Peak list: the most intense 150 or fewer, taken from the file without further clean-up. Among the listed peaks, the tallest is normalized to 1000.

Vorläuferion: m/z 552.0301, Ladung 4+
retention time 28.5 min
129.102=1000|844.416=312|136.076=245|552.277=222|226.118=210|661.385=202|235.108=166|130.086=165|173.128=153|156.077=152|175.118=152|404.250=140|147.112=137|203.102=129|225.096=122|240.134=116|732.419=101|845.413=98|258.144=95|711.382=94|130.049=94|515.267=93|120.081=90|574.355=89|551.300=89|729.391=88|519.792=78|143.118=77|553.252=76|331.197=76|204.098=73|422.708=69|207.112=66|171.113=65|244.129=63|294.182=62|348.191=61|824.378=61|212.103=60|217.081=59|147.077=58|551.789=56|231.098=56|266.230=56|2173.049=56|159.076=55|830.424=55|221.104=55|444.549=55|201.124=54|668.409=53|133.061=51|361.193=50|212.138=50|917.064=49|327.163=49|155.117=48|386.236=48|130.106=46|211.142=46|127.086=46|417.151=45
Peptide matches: {"DKRDITDPQTESSASGLKEK": "90%"}
Modifications: none | Elemental formula: C90H153N27O37 | Calculated mass: 2204.0921 Da | Error: -0.4 ppm | Matched intensity: 47% | Backbone bonds with an ion: 9 of 19 | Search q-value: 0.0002 | Observed mass: 2204.091 Da
Marked peaks: 129.102: y1-H2O, 130.086: y1-NH3, 130.106: y1-H2O 13C, 147.112: y1, 226.118: b2-H2O, 244.129: b2, 258.144: y2-H2O, 331.197: y6(2+), 386.236: y3-H2O, 404.250: y3, 422.708: b7(2+), 515.267: b4, 574.355: y5, 661.385: y6, 711.382: b6-H2O, 729.391: b6, 732.419: y7, 844.416: b7, 845.413: b7 13C

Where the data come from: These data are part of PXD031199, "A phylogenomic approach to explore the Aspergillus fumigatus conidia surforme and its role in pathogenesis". Conditions of this sample: material: conidial surface peptides (trypsin shaving); medium: potato dextrose agar. Peptides were generated by digestion with trypsin. Tandem mass spectra were obtained on Q Exactive HF.